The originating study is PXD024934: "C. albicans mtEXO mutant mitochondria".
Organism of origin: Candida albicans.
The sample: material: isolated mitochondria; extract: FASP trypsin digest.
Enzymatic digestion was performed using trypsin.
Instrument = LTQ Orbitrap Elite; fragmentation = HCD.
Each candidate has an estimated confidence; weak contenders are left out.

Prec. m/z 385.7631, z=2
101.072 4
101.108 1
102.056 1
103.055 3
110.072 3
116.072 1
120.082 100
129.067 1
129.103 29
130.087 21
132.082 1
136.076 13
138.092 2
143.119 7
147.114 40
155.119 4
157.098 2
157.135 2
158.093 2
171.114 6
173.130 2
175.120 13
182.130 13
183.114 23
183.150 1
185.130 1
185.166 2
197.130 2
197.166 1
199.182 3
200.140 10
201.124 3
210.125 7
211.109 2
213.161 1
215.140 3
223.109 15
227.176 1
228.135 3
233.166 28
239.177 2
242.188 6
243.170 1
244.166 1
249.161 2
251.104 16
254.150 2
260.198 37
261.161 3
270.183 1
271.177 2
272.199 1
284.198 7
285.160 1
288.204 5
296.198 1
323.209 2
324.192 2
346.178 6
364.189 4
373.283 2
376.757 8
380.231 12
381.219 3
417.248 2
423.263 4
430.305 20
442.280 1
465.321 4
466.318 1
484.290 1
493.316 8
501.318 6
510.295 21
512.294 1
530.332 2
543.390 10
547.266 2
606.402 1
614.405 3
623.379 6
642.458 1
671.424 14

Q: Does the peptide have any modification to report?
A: No.

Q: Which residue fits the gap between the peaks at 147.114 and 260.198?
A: gap=113.084; residue=leucine or isoleucine (L/I); residue mass=113.084

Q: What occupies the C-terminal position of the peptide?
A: Lysine, i.e. K.

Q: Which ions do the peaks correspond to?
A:
- y1+, 147.11
- y2+, 260.20
- y3+, 373.28
- y4+, 430.31
- y5+, 543.39
- y5++, 272.20
- y6+, 642.46
- b2+, 228.14
- y1-H2O+, 129.10
- y1-NH3+, 130.09
- y2-H2O+, 242.19
- y2-NH3+, 243.17
- b2-H2O+, 210.13
- b2-NH3+, 211.11
- b3-H2O+, 323.21
- b3-NH3+, 324.19
- b4-H2O+, 380.23
- b4-NH3+, 381.22
- b5-H2O+, 493.32
- b6-H2O+, 606.40
- a1+, 101.07
- a2+, 200.14
- precursor-H2O++, 376.76
- int(VIG), 270.18
- int(IGI), 284.20
- imm. K, 101.11

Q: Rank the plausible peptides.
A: QVIGILK (prob. 0.99)